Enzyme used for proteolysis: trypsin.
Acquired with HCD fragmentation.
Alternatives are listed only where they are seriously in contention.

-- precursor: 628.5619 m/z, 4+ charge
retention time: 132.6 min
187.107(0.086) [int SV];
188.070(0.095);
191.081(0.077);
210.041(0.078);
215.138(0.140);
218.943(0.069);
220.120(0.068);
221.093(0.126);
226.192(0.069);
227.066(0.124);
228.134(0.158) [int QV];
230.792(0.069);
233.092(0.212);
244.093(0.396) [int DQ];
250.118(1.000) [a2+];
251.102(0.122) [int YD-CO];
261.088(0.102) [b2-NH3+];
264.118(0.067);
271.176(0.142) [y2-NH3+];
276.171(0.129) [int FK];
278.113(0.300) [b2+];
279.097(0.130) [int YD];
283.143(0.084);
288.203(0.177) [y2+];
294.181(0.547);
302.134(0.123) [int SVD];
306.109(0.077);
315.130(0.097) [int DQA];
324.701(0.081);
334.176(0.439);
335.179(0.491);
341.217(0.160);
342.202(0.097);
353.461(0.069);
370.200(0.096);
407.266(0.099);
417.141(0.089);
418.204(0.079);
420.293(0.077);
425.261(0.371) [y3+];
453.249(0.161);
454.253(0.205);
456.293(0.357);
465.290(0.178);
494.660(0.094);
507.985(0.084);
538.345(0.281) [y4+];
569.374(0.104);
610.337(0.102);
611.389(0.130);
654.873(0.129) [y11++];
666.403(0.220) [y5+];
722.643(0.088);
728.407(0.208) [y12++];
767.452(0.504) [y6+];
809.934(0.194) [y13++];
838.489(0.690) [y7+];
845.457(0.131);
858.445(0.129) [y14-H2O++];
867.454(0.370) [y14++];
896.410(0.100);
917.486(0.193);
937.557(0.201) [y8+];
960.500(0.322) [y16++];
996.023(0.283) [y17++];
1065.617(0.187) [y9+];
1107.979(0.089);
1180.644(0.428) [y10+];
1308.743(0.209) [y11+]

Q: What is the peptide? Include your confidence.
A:
- NYDQASVDYFKDQVATQIHIR (near certain, 99%)